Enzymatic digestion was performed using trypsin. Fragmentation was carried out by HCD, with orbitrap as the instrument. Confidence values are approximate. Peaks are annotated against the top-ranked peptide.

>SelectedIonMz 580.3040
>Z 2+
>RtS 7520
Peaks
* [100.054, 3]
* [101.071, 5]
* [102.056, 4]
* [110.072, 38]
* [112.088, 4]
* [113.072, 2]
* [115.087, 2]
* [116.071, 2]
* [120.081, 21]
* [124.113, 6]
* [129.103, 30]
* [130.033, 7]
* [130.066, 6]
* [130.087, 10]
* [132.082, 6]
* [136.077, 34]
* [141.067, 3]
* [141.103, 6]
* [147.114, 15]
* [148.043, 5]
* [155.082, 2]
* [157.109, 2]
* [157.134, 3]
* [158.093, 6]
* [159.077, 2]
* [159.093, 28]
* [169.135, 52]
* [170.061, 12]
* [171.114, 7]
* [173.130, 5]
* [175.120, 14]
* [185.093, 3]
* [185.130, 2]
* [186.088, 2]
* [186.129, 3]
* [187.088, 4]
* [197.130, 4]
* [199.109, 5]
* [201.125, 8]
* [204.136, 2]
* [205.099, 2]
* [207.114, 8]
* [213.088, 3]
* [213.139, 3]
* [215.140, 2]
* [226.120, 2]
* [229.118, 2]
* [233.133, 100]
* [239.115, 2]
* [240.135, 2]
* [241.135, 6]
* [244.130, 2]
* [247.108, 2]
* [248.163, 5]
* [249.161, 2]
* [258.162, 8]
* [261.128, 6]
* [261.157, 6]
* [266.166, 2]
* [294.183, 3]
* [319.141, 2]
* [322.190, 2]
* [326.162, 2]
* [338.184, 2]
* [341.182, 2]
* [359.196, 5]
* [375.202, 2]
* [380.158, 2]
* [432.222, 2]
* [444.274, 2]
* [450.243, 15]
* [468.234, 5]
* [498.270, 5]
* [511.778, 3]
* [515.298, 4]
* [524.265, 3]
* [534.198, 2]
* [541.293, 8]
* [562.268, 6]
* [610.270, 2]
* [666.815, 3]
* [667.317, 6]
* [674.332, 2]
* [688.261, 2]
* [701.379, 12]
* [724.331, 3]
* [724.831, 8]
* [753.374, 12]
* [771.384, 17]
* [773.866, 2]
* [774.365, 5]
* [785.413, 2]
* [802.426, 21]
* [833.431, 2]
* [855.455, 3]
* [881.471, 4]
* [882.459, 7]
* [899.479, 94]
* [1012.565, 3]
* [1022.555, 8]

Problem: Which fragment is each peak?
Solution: 112.088 is imm R-NH3, 129.103 is y1-H2O, 130.087 is y1-NH3, 147.114 is y1, 159.093 is imm W, 197.130 is b2-CH4SO, 233.133 is a2, 244.130 is y2-H2O, 261.128 is b2, 294.183 is b3-CH4SO, 341.182 is y3-H2O, 359.196 is y3, 450.243 is y7++, 498.270 is y4-NH3, 515.298 is y4, 541.293 is int. PTWR, 701.379 is y5, 753.374 is int. PTWRPD, 802.426 is y6, 881.471 is y7-H2O, 882.459 is y7-NH3, 899.479 is y7, 1012.565 is y8

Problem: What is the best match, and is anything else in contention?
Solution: {"M[+15.9949]LPTWRPDK": "99%"}

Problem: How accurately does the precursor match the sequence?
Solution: +6.8 ppm, based on a calculated m/z of 580.3001.

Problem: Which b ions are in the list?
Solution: b2.